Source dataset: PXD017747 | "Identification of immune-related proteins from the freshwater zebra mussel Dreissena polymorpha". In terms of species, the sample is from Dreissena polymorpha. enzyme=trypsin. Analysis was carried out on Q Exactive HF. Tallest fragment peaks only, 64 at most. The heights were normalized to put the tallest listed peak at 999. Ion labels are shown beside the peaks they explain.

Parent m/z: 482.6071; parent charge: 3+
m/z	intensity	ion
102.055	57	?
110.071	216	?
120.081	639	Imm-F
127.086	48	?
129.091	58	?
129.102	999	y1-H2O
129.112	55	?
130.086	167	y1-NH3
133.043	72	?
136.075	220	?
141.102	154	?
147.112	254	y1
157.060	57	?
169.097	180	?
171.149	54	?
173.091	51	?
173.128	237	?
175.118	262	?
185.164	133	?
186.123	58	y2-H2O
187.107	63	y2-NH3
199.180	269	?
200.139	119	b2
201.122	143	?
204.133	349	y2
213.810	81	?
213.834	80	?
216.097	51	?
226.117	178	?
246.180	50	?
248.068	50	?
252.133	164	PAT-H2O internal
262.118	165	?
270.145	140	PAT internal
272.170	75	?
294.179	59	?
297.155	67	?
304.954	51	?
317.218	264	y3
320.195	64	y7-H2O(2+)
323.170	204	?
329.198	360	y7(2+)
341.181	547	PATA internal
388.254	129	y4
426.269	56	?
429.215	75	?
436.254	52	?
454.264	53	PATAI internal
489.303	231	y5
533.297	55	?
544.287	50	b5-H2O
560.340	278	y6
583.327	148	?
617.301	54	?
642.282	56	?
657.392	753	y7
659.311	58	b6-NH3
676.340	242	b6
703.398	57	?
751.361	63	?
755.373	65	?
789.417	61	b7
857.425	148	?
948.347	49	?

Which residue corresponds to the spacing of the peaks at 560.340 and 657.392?
Taking the difference yields 97.052, in agreement with proline (P), residue mass 97.053.

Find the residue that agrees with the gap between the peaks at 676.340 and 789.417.
Peak-to-peak difference 113.077; matches leucine or isoleucine (L/I), residue mass 113.084.

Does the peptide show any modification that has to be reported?
None to report.

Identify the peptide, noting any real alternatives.
AKFNTNLPATAIGK
Confidence: 99%
Other contenders: -

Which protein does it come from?
Large ribosomal subunit protein eL33 (DPMN_140198, A0A9D4G7Q7), residues 100 to 113 (not unique: other genes encoding it, 1).

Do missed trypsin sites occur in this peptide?
Yes, 1: after K2.